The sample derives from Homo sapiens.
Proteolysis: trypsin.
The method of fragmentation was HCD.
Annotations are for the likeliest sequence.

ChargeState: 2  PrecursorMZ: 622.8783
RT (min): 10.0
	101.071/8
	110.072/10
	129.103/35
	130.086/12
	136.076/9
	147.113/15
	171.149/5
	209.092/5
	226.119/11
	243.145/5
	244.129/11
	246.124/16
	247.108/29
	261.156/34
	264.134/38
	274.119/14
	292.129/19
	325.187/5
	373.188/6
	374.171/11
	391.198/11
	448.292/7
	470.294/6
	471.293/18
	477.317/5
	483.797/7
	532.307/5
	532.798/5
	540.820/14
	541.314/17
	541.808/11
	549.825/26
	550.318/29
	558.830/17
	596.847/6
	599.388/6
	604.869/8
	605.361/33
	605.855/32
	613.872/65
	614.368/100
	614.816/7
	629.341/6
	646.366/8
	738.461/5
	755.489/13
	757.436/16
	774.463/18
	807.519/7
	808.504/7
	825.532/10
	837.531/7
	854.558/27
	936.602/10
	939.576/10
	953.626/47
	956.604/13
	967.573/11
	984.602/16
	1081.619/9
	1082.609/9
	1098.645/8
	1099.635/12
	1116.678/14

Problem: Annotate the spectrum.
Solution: y1 = 147.11, y2 = 261.16, y4 = 471.29, y5 = 599.39, y6 = 755.49, y7 = 854.56, y8 = 953.63, y8^2 = 477.32, b2 = 292.13, b3 = 391.20, b5 = 646.37, b6 = 774.46, b8 = 984.60, b9 = 1098.65, b9^2 = 549.83, y1-H2O = 129.10, y1-NH3 = 130.09, y2-H2O = 243.15, y2-NH3 = 244.13, y6-NH3 = 738.46, y7-NH3 = 837.53, y8-NH3 = 936.60, b2-H2O = 274.12, b3-H2O = 373.19, b3-NH3 = 374.17, b5-NH3 = 629.34, b6-NH3 = 757.44, b8-NH3 = 967.57, b8-H2O^2 = 483.80, b9-NH3 = 1081.62, b9-H2O^2 = 540.82, b9-NH3^2 = 541.31, a1 = 101.07, a2 = 264.13, a8 = 956.60, precursor-H2O^2 = 613.87, precursor-NH3^2 = 614.37, internal PLN = 325.19, immonium Y = 136.08

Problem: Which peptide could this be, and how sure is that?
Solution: QYVVRKPLNK
Probability: 0.99

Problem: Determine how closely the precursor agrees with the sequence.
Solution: +1.6 ppm, based on a calculated m/z of 622.8773.